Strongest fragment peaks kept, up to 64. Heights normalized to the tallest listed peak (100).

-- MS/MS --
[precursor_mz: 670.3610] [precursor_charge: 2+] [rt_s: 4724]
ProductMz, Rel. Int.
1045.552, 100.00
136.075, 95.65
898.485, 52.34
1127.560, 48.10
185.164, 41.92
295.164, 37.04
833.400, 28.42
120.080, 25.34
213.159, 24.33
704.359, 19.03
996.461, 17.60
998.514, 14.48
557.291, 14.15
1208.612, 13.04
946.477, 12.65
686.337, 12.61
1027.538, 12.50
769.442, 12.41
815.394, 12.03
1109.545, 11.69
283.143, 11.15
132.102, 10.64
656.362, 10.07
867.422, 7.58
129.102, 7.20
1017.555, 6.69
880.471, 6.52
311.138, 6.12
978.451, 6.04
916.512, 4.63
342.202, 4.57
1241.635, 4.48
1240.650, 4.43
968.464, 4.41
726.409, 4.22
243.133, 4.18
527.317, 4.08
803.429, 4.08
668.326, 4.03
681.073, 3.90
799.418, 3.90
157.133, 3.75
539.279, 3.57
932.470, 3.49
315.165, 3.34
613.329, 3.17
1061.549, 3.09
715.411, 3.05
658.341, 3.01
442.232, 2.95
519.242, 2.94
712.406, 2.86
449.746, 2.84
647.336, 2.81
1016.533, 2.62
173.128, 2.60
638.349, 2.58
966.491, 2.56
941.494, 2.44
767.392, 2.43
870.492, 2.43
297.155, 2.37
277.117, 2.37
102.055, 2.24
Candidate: VLEGKELEFYL (high, 99%)
Formula: C64H98N12O19 | Precursor mass error: +0.2 ppm | Intensity explained: 74% | Bonds covered: 10 of 10 | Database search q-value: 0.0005 | Protein match: Small ribosomal subunit protein eS8 (RPS8, P62241) | Protein positions: 189-199 | Order not shown by the fragments: none
Peak labels: 102.055 imm(E); 120.080 imm(F); 132.102 y1; 136.075 imm(Y); 185.164 a2; 213.159 b2; 243.133 internal LE; 277.117 internal EF; 283.143 internal FY-CO; 295.164 y2; 297.155 internal EGK-H2O; 311.138 internal FY; 315.165 internal EGK; 342.202 b3; 442.232 y3; 449.746 b8^2+; 519.242 internal ELEF; 527.317 b5; 638.349 b6-H2O; 656.362 b6; 769.442 b7; 870.492 a8; 880.471 b8-H2O; 898.485 b8; 941.494 y7; 998.514 y8; 1017.555 a9; 1027.538 b9-H2O; 1045.552 b9; 1109.545 y9-H2O; 1127.560 y9; 1208.612 b10; 1240.650 y10

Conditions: The sample: organism: Homo sapiens infected with Mycobacterium bovis BCG; strain: THP-1; material: macrophage-like cells (PMA-differentiated); treatment: infection with BCG-GFP; extract: HLA class I-bound peptides (W6/32 immunoprecipitation); fraction: pooled even HPLC fractions. The workflow contained no protease digestion step. Analysis was carried out on Orbitrap Fusion Lumos.